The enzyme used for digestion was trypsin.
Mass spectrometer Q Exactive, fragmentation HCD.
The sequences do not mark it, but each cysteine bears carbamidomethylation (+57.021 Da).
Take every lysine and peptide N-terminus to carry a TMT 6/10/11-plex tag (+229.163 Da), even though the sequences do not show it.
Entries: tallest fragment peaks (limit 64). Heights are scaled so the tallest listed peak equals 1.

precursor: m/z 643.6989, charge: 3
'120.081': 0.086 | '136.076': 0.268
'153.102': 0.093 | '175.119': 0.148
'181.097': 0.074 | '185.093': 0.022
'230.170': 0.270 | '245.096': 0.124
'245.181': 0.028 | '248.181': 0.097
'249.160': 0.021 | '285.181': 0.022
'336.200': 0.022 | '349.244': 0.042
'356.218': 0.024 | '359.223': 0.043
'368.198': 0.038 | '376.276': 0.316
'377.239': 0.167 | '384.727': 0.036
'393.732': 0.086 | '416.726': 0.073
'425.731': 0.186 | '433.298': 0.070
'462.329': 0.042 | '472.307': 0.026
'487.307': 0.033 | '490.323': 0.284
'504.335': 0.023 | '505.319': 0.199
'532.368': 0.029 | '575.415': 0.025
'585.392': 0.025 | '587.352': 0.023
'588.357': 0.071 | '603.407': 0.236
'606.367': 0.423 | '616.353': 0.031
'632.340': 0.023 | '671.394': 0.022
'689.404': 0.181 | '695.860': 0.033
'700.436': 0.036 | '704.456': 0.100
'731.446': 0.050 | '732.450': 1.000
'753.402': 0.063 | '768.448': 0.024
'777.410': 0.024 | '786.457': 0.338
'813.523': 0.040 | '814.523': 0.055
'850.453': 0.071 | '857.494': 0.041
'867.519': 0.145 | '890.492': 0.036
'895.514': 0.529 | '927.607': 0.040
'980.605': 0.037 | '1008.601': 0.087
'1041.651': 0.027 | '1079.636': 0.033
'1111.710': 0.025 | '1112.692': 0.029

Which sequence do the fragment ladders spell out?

Taking the precursor at m/z 643.6989 with its charge of 3+, we get a neutral mass of 1928.075 Da.

For the y series, read from the C-terminus and start from water plus a proton (19.018):
y1 376.276: +357.258 = K(+229.16)
y2 505.319: +129.043 = E
y3 606.367: +101.048 = T
y4 753.402: +147.035 = M(+15.99)
y5 850.453: +97.051 = P
Delta mass, final y ion to intact peptide (MH+): 1078.63 = an unread stretch

The b series is read from the N-terminus and starts from a proton (1.007):
b1 377.239: +376.232 = F with the terminal +229.16
b2 490.323: +113.084 = L/I
b3 603.407: +113.084 = L/I
b4 732.450: +129.043 = E
b5 895.514: +163.064 = Y
b6 1008.601: +113.087 = L/I
b7 1079.636: +71.035 = A

The peptide comes out as FLLEYIAPM[Oxidation]TEK, calculated mass 1928.073 Da. The steps do not tell L from I, so the letters chosen there are not shown by the ladders.

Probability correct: 0.99
Fragment ions: 120.081 [immonium F], 136.076 [immonium Y], 230.170 [tag ion], 245.096 [int(PM[Oxidation])], 349.244 [a1], 356.218 [int(LLE)], 368.198 [y4-18(2+)], 376.276 [y1], 377.239 [b1], 393.732 [y5-64(2+)], 416.726 [y5-18(2+)], 425.731 [y5(2+)], 462.329 [a2], 487.307 [y2-18], 490.323 [b2], 505.319 [y2], 575.415 [a3], 585.392 [b3-18], 588.357 [y3-18], 603.407 [b3], 606.367 [y3], 689.404 [y4-64], 704.456 [a4], 732.450 [b4], 753.402 [y4], 786.457 [y5-64], 850.453 [y5], 857.494 [y6-64], 867.519 [a5], 895.514 [b5], 980.605 [a6], 1008.601 [b6], 1079.636 [b7]